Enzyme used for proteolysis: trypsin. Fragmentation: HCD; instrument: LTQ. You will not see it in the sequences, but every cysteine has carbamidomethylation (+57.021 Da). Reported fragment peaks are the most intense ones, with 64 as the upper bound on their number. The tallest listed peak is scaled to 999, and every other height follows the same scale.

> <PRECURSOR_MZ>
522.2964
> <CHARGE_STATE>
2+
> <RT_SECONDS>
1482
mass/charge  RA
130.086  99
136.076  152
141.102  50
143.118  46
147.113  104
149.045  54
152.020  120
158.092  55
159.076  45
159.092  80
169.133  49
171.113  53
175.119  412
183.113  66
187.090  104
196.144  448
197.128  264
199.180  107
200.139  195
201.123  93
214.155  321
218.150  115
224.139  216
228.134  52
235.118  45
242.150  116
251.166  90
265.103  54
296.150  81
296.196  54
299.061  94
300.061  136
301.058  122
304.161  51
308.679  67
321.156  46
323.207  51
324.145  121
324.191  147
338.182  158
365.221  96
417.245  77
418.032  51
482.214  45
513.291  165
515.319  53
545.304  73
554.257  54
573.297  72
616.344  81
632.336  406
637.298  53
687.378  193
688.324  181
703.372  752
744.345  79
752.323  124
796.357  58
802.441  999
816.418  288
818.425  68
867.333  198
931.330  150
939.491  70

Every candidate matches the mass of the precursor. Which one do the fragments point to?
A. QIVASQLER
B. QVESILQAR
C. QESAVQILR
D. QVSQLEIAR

A fits best. b and y ions matched to peaks: 8 for A, 2 for B, 1 for C and 3 for D.

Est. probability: 0.99
Identified fragments: 175.119 [y1]; 304.161 [y2]; 417.245 [y3]; 545.304 [y4]; 632.336 [y5]; 703.372 [y6]; 802.441 [y7]; 242.150 [b2]; 158.092 [y1-NH3]; 224.139 [b2-H2O]; 323.207 [b3-H2O]; 324.191 [b3-NH3]; 214.155 [a2]; 513.291 [parent-H2O++]; 143.118 [VA-CO internal]; 159.076 [AS internal]; 171.113 [VA internal]